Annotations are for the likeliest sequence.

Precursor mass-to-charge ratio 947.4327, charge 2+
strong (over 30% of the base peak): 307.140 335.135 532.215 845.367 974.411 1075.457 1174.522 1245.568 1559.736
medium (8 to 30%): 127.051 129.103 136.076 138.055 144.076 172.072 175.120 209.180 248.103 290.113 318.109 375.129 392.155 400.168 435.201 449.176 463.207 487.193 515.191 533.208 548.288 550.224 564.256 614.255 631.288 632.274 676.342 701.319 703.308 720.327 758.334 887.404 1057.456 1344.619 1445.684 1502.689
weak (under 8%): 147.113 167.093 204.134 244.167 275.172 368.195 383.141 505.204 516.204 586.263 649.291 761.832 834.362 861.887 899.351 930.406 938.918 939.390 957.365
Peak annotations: 175.120 -> y1, 463.207 -> y3, 564.256 -> y4, 701.319 -> y5, 758.334 -> y6, 845.367 -> y7, 974.411 -> y8, 1075.457 -> y9, 1174.522 -> y10, 1245.568 -> y11, 1344.619 -> y12, 1445.684 -> y13, 1502.689 -> y14, 1559.736 -> y15, 861.887 -> y16²⁺, 172.072 -> b1, 335.135 -> b2, 392.155 -> b3, 449.176 -> b4, 550.224 -> b5, 649.291 -> b6, 720.327 -> b7, 1057.456 -> y9-H2O, 318.109 -> b2-NH3, 375.129 -> b3-NH3, 532.215 -> b5-H2O, 631.288 -> b6-H2O, 632.274 -> b6-NH3, 703.308 -> b7-NH3, 144.076 -> a1, 307.140 -> a2, 938.918 -> parent-NH3²⁺, 136.076 -> Y immonium
Top candidate: [+57.0215]-NYGGTVAVTESGHTC[+57.0215]QR
Certainty: fair
Measured neutral mass: 1892.851 Da

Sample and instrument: The protein sample was treated with trypsin for digestion. Instrument = Q Exactive HF; fragmentation = HCD.